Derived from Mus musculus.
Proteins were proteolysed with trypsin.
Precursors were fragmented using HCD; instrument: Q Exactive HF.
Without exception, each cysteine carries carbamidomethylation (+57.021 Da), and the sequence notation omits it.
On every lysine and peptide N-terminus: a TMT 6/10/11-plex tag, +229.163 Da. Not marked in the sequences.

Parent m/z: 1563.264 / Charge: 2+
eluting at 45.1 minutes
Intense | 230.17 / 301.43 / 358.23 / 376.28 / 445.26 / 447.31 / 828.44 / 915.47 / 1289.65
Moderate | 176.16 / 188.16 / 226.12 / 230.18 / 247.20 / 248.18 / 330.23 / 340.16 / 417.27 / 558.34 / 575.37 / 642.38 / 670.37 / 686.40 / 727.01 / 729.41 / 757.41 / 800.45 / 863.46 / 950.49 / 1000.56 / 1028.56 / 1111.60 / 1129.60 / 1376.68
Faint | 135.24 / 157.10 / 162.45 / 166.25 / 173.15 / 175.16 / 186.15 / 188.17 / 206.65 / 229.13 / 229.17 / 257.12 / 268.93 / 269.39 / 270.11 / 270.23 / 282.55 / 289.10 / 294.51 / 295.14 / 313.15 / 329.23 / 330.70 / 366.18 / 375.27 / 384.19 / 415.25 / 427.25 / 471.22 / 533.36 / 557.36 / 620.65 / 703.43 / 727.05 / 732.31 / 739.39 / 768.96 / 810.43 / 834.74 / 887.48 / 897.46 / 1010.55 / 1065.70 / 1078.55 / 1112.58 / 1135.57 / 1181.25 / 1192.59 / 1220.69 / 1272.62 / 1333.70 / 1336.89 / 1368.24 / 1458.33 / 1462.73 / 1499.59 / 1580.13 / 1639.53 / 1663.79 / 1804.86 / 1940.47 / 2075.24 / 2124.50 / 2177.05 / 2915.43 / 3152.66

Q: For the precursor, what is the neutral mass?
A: Taking the proton mass 1.00728 off the m/z and then multiplying by 2 gives 3124.513 Da.

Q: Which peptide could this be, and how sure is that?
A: QSPQSASLTFGEGTESPGGQSCQQAK
Estimated probability: 99%

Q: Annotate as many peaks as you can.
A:
376.28,y1
447.31,y2
575.37,y3
703.43,y4
863.46,y5
950.49,y6
1078.55,y7
1135.57,y8
1192.59,y9
1289.65,y10
1376.68,y11
1663.79,y14
358.23,b1
445.26,b2
670.37,b4
757.41,b5
828.44,b6
915.47,b7
1028.56,b8
1129.60,b9
1333.70,b11
1462.73,b12
557.36,y3-H2O
558.34,y3-NH3
686.40,y4-NH3
1272.62,y10-NH3
427.25,b2-H2O
739.39,b5-H2O
810.43,b6-H2O
897.46,b7-H2O
1010.55,b8-H2O
1111.60,b9-H2O
1112.58,b9-NH3
330.23,a1
417.27,a2
642.38,a4
729.41,a5
800.45,a6
887.48,a7
1000.56,a8
226.12,int(PQ)
229.13,int(QQ-CO)
257.12,int(QQ)
289.10,int(CQ)
295.14,int(SPQ-H2O)
313.15,int(SPQ)
340.16,int(PGGQ)
384.19,int(PQSA)
471.22,int(PQSAS)
230.17,intact tag

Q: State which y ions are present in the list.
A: y1, y2, y3, y4, y5, y6, y7, y8, y9, y10, y11 and y14.

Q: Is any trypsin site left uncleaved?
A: Count: 0.

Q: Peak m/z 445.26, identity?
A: m/z 445.26 is assigned as b2, that is, the first 2 residues (QS), charge 1+.

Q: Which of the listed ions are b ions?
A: b1, b2, b4, b5, b6, b7, b8, b9, b11 and b12.